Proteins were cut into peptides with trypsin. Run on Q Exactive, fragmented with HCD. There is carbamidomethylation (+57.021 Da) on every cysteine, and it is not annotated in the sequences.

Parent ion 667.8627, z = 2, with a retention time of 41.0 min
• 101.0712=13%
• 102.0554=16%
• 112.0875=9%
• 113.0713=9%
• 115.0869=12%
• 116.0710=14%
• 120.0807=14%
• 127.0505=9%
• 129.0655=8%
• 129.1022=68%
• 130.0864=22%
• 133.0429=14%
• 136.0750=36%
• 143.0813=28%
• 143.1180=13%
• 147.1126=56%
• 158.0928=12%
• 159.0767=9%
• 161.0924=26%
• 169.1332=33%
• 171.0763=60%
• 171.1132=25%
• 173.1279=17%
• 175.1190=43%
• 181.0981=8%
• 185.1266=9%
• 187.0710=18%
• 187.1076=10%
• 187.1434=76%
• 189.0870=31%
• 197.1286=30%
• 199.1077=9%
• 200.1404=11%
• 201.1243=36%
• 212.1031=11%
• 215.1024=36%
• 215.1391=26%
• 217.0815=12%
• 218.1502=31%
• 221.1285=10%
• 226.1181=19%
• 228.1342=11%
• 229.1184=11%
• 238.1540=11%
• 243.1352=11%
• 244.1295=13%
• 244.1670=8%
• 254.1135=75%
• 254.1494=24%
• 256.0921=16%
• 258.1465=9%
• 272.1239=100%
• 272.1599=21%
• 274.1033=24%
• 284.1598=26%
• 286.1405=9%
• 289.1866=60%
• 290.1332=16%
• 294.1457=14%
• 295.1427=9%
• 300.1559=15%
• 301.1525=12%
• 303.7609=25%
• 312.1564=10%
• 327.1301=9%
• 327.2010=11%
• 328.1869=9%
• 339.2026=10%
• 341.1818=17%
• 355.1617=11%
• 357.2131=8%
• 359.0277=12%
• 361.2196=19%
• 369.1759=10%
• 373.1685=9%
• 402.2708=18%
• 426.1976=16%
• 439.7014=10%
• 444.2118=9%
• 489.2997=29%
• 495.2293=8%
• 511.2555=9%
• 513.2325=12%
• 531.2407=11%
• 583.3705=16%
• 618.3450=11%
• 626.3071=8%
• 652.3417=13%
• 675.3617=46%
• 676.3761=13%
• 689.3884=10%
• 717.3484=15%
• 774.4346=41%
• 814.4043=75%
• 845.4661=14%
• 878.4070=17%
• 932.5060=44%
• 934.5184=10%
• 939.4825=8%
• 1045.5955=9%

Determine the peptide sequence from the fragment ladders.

Neutral precursor mass: 1333.711 Da, from m/z 667.8627 at charge 2+.

We read the y series from the C-terminus, starting from water plus a proton (19.018):
y1 147.1126: +128.0948 = K
y2 218.1502: +71.0376 = A
y3 289.1866: +71.0364 = A
y4 402.2708: +113.0842 = L/I
y5 489.2997: +87.0289 = S
y6 618.3450: +129.0453 = E
y7 675.3617: +57.0167 = G
y8 774.4346: +99.0729 = V
y9 845.4661: +71.0315 = A
y10 932.5060: +87.0399 = S
y11 1045.5955: +113.0895 = L/I
From the last y ion to the intact peptide (MH+): 289.12 = an open gap

b ions read from the N-terminal end; the starting point is a proton (1.007):
b2 189.0870: +188.0797 = maybe G + M, or S + T; order not shown
b3 290.1332: +101.0462 = T

What the steps support is [gap 188.0797]TLSAVGESLAAK; they leave the rest open. Any L could be I.

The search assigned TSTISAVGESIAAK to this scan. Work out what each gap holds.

Gap 188.0797 -> TS (188.080)
Whole peptide: calculated 1333.709 Da, measured 1333.711.

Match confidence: secure
Annotated peaks:
imm. E 102.0554
y1-H2O 129.1022
y1-NH3 130.0864
y1 147.1126
a2 161.0924
b2-H2O 171.0763
b2 189.0870
y2-H2O 200.1404
y2-NH3 201.1243
y2 218.1502
int AVG 228.1342
int GES-H2O 256.0921
int SAV 258.1465
b3-H2O 272.1239
y3-NH3 272.1599
int GES 274.1033
int VGE 286.1405
y3 289.1866
b3 290.1332
int VGES 373.1685
y4 402.2708
y5 489.2997
y6 618.3450
y7 675.3617
y8 774.4346
y9 845.4661
y10 932.5060
y11 1045.5955